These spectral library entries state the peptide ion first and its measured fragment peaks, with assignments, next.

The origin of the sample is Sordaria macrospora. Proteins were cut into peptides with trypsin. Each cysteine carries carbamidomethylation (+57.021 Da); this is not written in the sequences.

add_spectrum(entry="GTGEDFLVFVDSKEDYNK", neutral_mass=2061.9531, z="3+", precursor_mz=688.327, data=[(147.11,28,"y1"),(153.07,28),(159.08,237,"b2"),(185.16,60,"internal LV-CO"),(187.07,153,"internal GE"),(198.09,146,"b3-H2O"),(213.16,61,"internal LV"),(219.15,149,"internal VF-CO"),(233.16,67),(235.11,62,"internal DF-CO"),(247.14,94,"internal VF"),(261.16,151,"y2"),(263.10,184,"internal DF"),(266.08,29),(302.10,171,"internal GED"),(327.13,32,"b4-H2O"),(345.14,20,"b4"),(360.23,80,"internal FLV"),(376.19,192,"internal DFL"),(381.10,53),(392.14,22,"internal EDF"),(421.17,41),(424.22,120,"y3"),(442.15,21,"b5-H2O"),(442.22,23,"y7++"),(449.17,34,"internal GEDF"),(475.25,59,"internal DFLV"),(516.24,21),(534.25,83),(539.25,64,"y4"),(562.25,89),(589.22,23,"b6-H2O"),(623.29,77),(661.32,34),(668.29,116,"y5"),(672.83,68),(702.31,43,"b7-H2O"),(704.77,19),(729.37,93),(738.30,28),(796.38,39,"y6"),(801.37,40,"b8-H2O"),(802.38,66),(802.90,75),(821.37,24),(822.36,24),(860.41,68),(866.39,32,"y7-NH3"),(883.41,216,"y7"),(920.44,29),(924.94,29),(953.45,119),(980.43,31,"y8-H2O"),(981.42,73,"y8-NH3"),(984.42,25),(998.44,416,"y8"),(1081.47,31),(1097.51,466,"y9"),(1099.48,26),(1227.56,83,"y10-NH3"),(1228.55,23),(1244.58,1000,"y10"),(1343.65,376,"y11"),(1457.72,58)])
Posterior probability: 99%

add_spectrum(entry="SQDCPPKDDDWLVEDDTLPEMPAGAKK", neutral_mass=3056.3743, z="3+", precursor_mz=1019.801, data=[(216.10,52,"b2"),(227.10,30,"internal PE"),(229.12,17,"internal VE"),(294.16,34),(297.15,21,"internal PAGA"),(314.10,23,"b3-NH3"),(323.21,19,"internal PPK"),(331.12,45,"b3"),(332.11,14),(348.15,29),(358.14,18,"internal PEM"),(366.14,34),(393.22,16),(403.27,19,"y4"),(425.13,23),(425.25,42,"internal PAGAK"),(443.14,36),(459.17,20,"internal VEDD"),(461.15,20,"internal EDDT"),(463.16,14,"a4"),(491.16,56,"b4"),(521.29,20,"y10++"),(571.36,214,"y6"),(585.37,144),(654.29,39),(668.29,24,"internal PPKDDD"),(702.40,106,"y7"),(720.80,14,"b12-NH3++"),(782.39,42),(795.51,152),(800.41,18),(831.44,33,"y8"),(854.37,87),(870.40,22),(910.48,23,"y9-H2O"),(928.49,1000,"y9"),(967.45,118),(1000.41,14),(1041.58,64,"y10"),(1042.59,32),(1066.52,58),(1127.49,22),(1142.62,90,"y11"),(1158.43,110,"b10"),(1195.57,14),(1226.57,14),(1248.67,15),(1257.66,33),(1258.65,30),(1316.52,81,"a11"),(1328.54,34),(1344.52,205,"b11"),(1372.68,118,"y13"),(1429.60,58,"a12"),(1457.60,214,"b12"),(1483.70,33,"y14-H2O"),(1501.72,147,"y14"),(1556.67,134,"b13"),(1600.78,62,"y15"),(1640.72,16),(2016.80,39,"b17"),(2129.91,24),(2567.23,92,"y23"),(3057.46,66)])
Posterior probability: 99%

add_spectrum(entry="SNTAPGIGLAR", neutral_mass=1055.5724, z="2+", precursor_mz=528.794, data=[(74.06,22,"Imm-T"),(86.10,13,"Imm-L/I"),(115.05,15),(127.09,14,"internal PG-CO"),(155.08,32,"internal PG"),(157.06,25),(175.12,32,"y1"),(185.06,34,"b2-NH3"),(197.08,27),(202.08,167,"b2"),(246.16,11,"y2"),(257.12,21),(259.10,21),(267.11,11),(268.09,28),(275.14,12,"a3"),(285.12,307,"b3-H2O"),(297.12,17),(303.13,144,"b3"),(311.14,26),(328.16,49),(329.15,33),(338.14,44),(342.21,71,"y7++"),(356.16,123,"b4-H2O"),(374.17,20,"b4"),(416.26,65,"y4"),(419.25,16,"y9-H2O++"),(586.37,73,"y6"),(666.39,31,"y7-NH3"),(683.42,1000,"y7"),(754.46,146,"y8"),(855.50,109,"y9")])
Posterior probability: 99%

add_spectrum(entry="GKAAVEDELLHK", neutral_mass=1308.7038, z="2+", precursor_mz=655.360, data=[(110.07,260,"Imm-H"),(129.10,1000,"y1-H2O"),(130.09,72,"y1-NH3"),(139.09,29),(141.10,57),(143.08,34,"internal AA"),(147.11,113,"y1"),(155.12,57),(156.08,55),(169.10,88,"b2-NH3"),(173.13,38),(186.12,617,"b2"),(199.11,25),(228.13,101),(239.15,285,"b3-H2O"),(240.13,58,"b3-NH3"),(242.15,28,"internal AAV"),(244.16,40),(251.15,34,"internal LH"),(257.16,230,"b3"),(266.16,233,"y2-H2O"),(271.18,37,"internal KAA"),(284.17,422,"y2"),(299.17,156),(300.20,33,"a4"),(311.17,24,"b4-NH3"),(328.20,229,"b4"),(397.26,85,"y3"),(398.24,47),(399.27,74,"a5"),(410.24,24,"b5-NH3"),(427.27,168,"b5"),(510.33,125,"y4"),(556.31,33,"b6"),(562.80,55,"y10++"),(582.30,40),(602.28,25),(623.30,47),(639.38,172,"y5"),(646.35,87,"parent-H2O++"),(657.32,40),(671.33,55,"b7"),(728.35,43),(737.35,105),(754.41,223,"y6"),(770.38,117),(800.36,43),(836.41,41),(841.43,44),(865.43,131,"y7-H2O"),(883.45,619,"y7"),(907.45,37),(913.47,44),(964.51,50,"y8-H2O"),(978.49,72),(982.52,515,"y8"),(996.50,44),(1026.54,219,"b10"),(1035.54,33,"y9-H2O"),(1053.55,630,"y9"),(1106.57,93,"y10-H2O"),(1124.59,810,"y10"),(1163.60,47,"b11"),(1198.69,31)])
Posterior probability: 99%